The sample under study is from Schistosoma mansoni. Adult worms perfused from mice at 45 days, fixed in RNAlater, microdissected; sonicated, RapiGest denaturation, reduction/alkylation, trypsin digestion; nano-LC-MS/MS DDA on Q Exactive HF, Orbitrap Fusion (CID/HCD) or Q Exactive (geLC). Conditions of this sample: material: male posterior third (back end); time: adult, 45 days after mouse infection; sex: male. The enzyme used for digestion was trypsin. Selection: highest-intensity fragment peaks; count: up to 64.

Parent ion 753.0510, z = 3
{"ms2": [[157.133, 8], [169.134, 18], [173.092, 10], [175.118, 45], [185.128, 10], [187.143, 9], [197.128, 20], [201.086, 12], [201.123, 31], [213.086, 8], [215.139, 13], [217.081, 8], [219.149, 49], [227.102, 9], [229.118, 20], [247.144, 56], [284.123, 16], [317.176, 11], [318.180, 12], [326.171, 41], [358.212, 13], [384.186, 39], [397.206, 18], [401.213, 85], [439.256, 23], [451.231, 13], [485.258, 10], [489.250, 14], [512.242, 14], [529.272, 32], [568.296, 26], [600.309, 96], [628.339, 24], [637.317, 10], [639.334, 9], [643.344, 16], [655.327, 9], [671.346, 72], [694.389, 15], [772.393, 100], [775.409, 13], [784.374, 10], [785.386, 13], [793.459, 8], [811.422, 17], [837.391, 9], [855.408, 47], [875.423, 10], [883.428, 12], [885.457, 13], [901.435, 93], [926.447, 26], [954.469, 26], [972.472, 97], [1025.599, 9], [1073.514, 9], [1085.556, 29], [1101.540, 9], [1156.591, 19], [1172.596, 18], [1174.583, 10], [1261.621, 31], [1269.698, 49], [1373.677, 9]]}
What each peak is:
y1 +R 175.118
y3 +PE 401.213
y4 +Q 529.272
y5 +A 600.309
y6 +A 671.346
y7 +T 772.393
y8 +E 901.435
y9 +A 972.472
y10 +L 1085.556
y11 +A 1156.591
b2 +VF 247.144
b3 +A 318.180
b6 +PVE 643.344
b10 1101.540
y3-NH3 384.186
y4-NH3 512.242
y8-H2O 883.428
y9-H2O 954.469
a2 219.149
int. AL-CO 157.133
int. PV-CO 169.134
int. TA 173.092
int. AL 185.128
int. PV 197.128
int. EA 201.086
int. VE-CO 201.123
int. ES 217.081
int. PE 227.102
int. VE 229.118
int. PVE 326.171
int. APVE 397.206
int. PVEL 439.256
int. PVELE 568.296
int. PVELES 655.327
Likeliest peptide: VFAPVELESEALAETAAQPER
Conf.: 0.99
Modifications: none
Formula: C99H157N25O35
Calculated mass: 2256.1274 Da
Explained intensity: 71%
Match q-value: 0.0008
Precursor neutral mass: 2256.131 Da
Peptide ends: one end was not made by the enzyme